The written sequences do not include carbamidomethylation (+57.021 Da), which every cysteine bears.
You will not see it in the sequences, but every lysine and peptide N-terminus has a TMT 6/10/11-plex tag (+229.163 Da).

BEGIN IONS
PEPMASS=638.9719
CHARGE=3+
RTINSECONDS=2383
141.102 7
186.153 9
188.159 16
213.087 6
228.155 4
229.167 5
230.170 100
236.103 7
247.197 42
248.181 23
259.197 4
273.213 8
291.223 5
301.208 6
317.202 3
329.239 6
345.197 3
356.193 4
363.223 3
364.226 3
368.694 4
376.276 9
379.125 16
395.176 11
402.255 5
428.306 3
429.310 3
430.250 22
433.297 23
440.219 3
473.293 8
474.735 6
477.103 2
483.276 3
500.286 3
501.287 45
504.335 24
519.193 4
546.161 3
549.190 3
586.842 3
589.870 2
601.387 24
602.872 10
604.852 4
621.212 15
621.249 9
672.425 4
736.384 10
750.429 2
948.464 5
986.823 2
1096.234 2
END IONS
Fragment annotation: y1 +K 376.276 | y2 +G 433.297 | y3 +A 504.335 | y4 +P 601.387 | y5 +A 672.425 | b1 +A 301.208 | b2 +E 430.250 | b3 +A 501.287 | b3-H2O 483.276 | a1 273.213 | a2 402.255 | a3 473.293 | whole tag 230.170
Candidates:
1) AEAPS(ph)S(ph)PDVAPAGK (very high, 99%)
PTMs: phosphorylation on S5 and phosphorylation on S6
Precursor mass error: -0.2 ppm
Source protein: PHD and RING finger domain-containing protein 1 (PHRF1, Q9P1Y6)
Species: Homo sapiens
Observed mass: 1913.894 Da
Order taken from the database: P4-V9

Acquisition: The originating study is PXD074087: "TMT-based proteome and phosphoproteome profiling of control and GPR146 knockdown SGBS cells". Sample species: Homo sapiens. Conditions of this sample: strain: SGBS; material: preadipocyte cells; extract: TiO2-enriched phosphopeptides; multiplexed conditions: control and GPR146 knockdown, 3 replicates each. The proteins were cleaved with trypsin. Precursors were fragmented using HCD; instrument: Orbitrap Fusion Lumos.